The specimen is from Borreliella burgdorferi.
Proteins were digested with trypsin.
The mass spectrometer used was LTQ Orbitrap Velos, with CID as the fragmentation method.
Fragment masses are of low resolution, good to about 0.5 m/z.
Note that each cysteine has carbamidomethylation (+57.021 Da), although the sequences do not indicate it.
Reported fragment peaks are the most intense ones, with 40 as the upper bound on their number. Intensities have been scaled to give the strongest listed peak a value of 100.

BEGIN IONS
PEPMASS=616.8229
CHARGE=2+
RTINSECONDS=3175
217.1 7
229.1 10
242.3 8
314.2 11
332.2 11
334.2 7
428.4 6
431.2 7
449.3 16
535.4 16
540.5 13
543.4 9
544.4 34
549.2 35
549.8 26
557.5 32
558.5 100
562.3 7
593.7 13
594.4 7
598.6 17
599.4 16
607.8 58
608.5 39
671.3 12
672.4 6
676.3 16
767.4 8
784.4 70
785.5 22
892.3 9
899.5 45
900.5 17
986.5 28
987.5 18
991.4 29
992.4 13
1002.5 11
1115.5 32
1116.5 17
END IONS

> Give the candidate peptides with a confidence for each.
IKVSENIDSEV, 0.99

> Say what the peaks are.
334.2: y_3, 449.3: y_4, 562.3: y_5, 676.3: y_6, 892.3: y_8, 991.4: y_9, 242.3: b_2, 428.4: b_4, 671.3: b_6, 784.4: b_7, 899.5: b_8, 986.5: b_9, 1115.5: b_10, 558.5: b_10(2+), 229.1: y_2-H2O, 431.2: y_4-H2O, 767.4: b_7-NH3, 607.8: parent-H2O(2+), 672.4: b_6 13C, 785.5: b_7 13C, 900.5: b_8 13C, 987.5: b_9 13C, 992.4: y_9 13C, 1116.5: b_10 13C

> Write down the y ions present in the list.
y3, y4, y5, y6, y8 and y9.

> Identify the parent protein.
DNA-directed RNA polymerase subunit beta' (rpoC, O51349), residues 1367 to 1377.